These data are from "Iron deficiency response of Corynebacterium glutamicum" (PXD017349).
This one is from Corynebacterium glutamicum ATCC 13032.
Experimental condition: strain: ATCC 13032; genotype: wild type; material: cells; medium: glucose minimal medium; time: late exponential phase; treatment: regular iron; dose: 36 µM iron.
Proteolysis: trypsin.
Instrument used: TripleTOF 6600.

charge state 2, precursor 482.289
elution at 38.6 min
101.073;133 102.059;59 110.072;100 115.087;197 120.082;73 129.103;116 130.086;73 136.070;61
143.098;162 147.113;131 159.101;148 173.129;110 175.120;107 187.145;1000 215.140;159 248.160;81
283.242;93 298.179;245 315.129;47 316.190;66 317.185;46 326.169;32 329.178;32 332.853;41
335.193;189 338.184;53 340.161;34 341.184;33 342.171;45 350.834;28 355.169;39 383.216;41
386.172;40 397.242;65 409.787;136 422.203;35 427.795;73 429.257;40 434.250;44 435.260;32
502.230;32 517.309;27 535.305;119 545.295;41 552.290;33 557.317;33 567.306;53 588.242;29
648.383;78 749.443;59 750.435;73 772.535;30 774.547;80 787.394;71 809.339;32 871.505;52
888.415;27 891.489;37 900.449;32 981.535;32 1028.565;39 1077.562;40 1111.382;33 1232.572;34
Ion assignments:
ion	m/z
y1	147.113
y2	248.160
y3	335.193
y5	535.305
y6	648.383
y7	749.443
b2	215.140
b3	316.190
y1-H2O	129.103
y1-NH3	130.086
y3-H2O	317.185
b3-H2O	298.179
a2	187.145
Ranking:
1) TITLTVSTK, probability 99%
Mods: none; Calculated monoisotopic mass: 962.5648 Da; Explained intensity: 44%; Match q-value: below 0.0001; Source protein: Large ribosomal subunit protein bL28 (rpmB, Q8NS15); Protein positions: 46-54; Organism: Corynebacterium glutamicum; Observed mass: 962.563 Da; Order not fixed by the main ion series: T1-I2, T5-V6